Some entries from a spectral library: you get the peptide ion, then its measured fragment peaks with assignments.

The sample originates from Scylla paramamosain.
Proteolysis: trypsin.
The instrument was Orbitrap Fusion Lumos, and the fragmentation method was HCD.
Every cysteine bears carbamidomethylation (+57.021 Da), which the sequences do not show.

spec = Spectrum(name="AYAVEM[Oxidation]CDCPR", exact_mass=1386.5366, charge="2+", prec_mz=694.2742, peaks=[
    (1153.440,36,"y9"),
    (1089.445,388,"y9-CH4SO"),
    (1082.407,37,"y8"),
    (1020.527,37),
    (1019.527,32),
    (1018.407,338,"y8-CH4SO"),
    (983.336,100,"y7"),
    (972.421,40),
    (965.324,34,"y7-H2O"),
    (919.339,704,"y7-CH4SO"),
    (901.327,167),
    (854.295,92,"y6"),
    (834.286,36),
    (833.301,101),
    (802.313,49),
    (790.296,425,"y6-CH4SO"),
    (773.268,36),
    (763.273,35),
    (707.259,291,"y5"),
    (690.233,62,"y5-NH3"),
    (662.344,44),
    (630.376,91),
    (613.349,33),
    (587.369,103),
    (547.229,128,"y4"),
    (436.095,54,"internal CDC"),
    (432.202,538,"y3"),
    (415.175,96,"y3-NH3"),
    (369.224,90),
    (306.145,343,"b3"),
    (304.161,87),
    (300.155,37,"internal AVE"),
    (276.065,51,"internal CD"),
    (272.172,243,"y2"),
    (259.075,45),
    (255.145,194,"y2-NH3"),
    (252.109,46),
    (235.108,1000,"b2"),
    (235.083,39),
    (229.118,45,"internal VE"),
    (213.087,54),
    (212.139,36),
    (207.113,979,"a2"),
    (201.123,75,"internal VE-CO"),
    (195.076,74),
    (185.092,45),
    (178.303,148),
    (175.119,346,"y1"),
    (173.128,58),
    (171.113,90,"internal AV"),
    (167.081,54),
    (158.092,65,"y1-NH3"),
    (157.108,31,"y1-H2O"),
    (147.113,31),
    (143.118,228,"internal AV-CO"),
    (136.076,900,"Imm-Y"),
    (133.043,52,"Imm-C(cam)"),
    (129.102,195),
    (127.087,135),
    (115.087,42),
    (112.087,68,"Imm-R-NH3"),
    (110.071,405),
    (102.055,53,"Imm-E"),
    (101.071,34)
])
P(correct): 99%